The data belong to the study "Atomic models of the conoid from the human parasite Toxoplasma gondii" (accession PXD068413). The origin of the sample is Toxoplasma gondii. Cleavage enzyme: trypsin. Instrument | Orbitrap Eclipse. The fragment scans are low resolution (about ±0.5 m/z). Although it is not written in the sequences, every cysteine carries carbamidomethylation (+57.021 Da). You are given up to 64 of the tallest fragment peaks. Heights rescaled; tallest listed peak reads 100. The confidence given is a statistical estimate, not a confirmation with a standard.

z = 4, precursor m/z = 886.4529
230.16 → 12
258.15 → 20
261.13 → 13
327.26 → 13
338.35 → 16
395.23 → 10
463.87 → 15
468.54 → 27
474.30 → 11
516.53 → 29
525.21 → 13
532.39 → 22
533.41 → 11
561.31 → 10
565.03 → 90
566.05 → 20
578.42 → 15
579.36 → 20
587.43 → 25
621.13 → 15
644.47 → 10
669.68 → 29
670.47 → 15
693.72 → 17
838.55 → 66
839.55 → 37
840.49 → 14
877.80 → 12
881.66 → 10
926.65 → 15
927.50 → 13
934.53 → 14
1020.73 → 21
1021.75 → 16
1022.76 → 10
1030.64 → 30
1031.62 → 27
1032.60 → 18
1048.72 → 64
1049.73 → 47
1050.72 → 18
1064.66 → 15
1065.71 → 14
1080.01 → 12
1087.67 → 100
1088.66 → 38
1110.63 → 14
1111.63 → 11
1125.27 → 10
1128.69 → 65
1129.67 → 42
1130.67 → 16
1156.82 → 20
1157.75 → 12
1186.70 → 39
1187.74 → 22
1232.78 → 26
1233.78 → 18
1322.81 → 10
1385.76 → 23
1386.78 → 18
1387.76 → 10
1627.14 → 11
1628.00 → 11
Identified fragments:
  565.03 y10^2
  838.55 b7
  1128.69 y10
  1048.72 b9
  1049.73 b9 iso1
  1129.67 y10 iso1
  839.55 b7 iso1
  1030.64 b9-H2O
  516.53 y9^2
  468.54 b8^2
  1232.78 b11
  1385.76 y12
  1020.73 a9
  1233.78 b11 iso1
  1386.78 y12 iso1
  693.72 y12^2
  338.35 b6^2
  578.42 b5
  1110.63 y10-H2O
  934.53 y8
  230.16 y2-H2O
  1080.01 b20^2
  1627.14 b15
  1628.00 b15 iso1
  561.31 b5-NH3
Candidates, best first: {"RPQPVPYPLPSPPSLPTM[+15.9949]VSPCPPPEAM[+15.9949]IETK": "good, 90%"}
PTMs: oxidation on M18 and oxidation on M28; Elemental formula: C159H252N38O47S3; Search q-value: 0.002; Protein match: Alveolin domain containing intermediate filament IMC14 (ALV9, A0A125YGR4); Protein's organism: Toxoplasma gondii; Observed mass: 3541.782 Da